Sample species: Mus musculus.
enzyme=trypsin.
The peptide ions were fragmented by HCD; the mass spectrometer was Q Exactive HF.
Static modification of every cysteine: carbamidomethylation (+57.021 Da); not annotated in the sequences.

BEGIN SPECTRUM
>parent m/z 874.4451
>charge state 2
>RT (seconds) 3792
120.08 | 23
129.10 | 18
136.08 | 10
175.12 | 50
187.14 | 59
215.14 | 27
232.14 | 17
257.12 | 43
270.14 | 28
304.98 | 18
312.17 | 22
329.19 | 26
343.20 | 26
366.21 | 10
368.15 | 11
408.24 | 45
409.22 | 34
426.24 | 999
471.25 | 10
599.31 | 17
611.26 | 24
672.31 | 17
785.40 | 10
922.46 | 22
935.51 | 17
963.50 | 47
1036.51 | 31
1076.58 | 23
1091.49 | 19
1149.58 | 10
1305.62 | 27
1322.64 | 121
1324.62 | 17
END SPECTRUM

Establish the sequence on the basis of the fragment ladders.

From precursor m/z 874.4451 and charge 2+, the neutral mass comes to 1746.876 Da.

y series, read from the C-terminus, beginning at water plus a proton (19.018):
y1 175.12: +156.10 = R
y2 232.14: +57.02 = G
y3 329.19: +97.05 = P
y4 426.24: +97.05 = P
y6 672.31: +246.07 = a gap (could be D + M, in either order)
y7 785.40: +113.09 = L/I
y8 922.46: +137.06 = H
y10 1149.58: +227.12 = a gap (could be A + R, or L/I + N, or Q + V, in either order)
Delta mass, final y ion to intact peptide (MH+): 598.30 = a gap of unknown composition

Take a proton (1.007) as the start and read the b series from the N-terminus:
b2 215.14: +214.13 = a gap (could be L/I + T, in either order)
b3 343.20: +128.06 = Q
b4 471.25: +128.05 = Q
b5 599.31: +128.06 = Q
b(n) 963.50: +364.19 = a gap of unknown composition
b(n) 1076.58: +113.08 = L/I
b(n) 1322.64: +246.06 = a gap (could be D + M, in either order)

These steps get as far as {214.13}QQQ{227.12}HL{246.06}PPGR, leaving the gaps open. Leu and Ile weigh the same, so both are written L.

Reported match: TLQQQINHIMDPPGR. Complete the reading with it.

TL accounts for the 214.13 gap (calc. 214.132).
IN accounts for the 227.12 gap (calc. 227.127).
MD accounts for the 246.06 gap (calc. 246.067).
The peptide's calculated mass is 1746.884 Da.

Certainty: almost certain
Fragment assignments: 175.12 = y1 | 187.14 = a2 | 215.14 = b2 | 232.14 = y2 | 257.12 = QQ internal | 312.17 = y3-NH3 | 329.19 = y3 | 343.20 = b3 | 408.24 = y4-H2O | 409.22 = y4-NH3 | 426.24 = y4 | 471.25 = b4 | 599.31 = b5 | 672.31 = y6 | 785.40 = y7 | 922.46 = y8 | 963.50 = b8 | 1076.58 = b9 | 1149.58 = y10 | 1305.62 = b11-NH3 | 1322.64 = b11